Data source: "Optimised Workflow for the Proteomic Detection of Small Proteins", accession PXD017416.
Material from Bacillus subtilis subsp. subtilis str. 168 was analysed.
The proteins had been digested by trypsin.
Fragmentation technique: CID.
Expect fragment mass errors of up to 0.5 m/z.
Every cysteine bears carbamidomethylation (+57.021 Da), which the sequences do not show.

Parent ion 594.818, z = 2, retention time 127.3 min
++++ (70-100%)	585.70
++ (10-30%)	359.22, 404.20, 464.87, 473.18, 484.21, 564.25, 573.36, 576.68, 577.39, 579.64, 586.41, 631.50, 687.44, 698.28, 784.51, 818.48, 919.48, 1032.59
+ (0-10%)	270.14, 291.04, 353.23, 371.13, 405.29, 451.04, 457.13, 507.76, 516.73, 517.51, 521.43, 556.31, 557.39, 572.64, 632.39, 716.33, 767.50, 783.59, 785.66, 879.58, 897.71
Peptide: [Carbamyl]-ILTMTINPDK, probable, 85% / something unlisted, outside chance, 15%
Modified residues: carbamylation on the N-terminus | Formula: C51H89N13O17S | Explained intensity: 49% | Stretches of unproven order: T5-I6, P8-K10
Peaks accounted for: 359.22 -> y_3, 473.18 -> y_4, 687.44 -> y_6, 818.48 -> y_7, 919.48 -> y_8, 1032.59 -> y_9, 516.73 -> y_9++, 270.14 -> b_2, 371.13 -> b_3, 716.33 -> b_6, 507.76 -> y_9-H2O++, 353.23 -> b_3-H2O, 484.21 -> b_4-H2O, 585.70 -> precursor-H2O++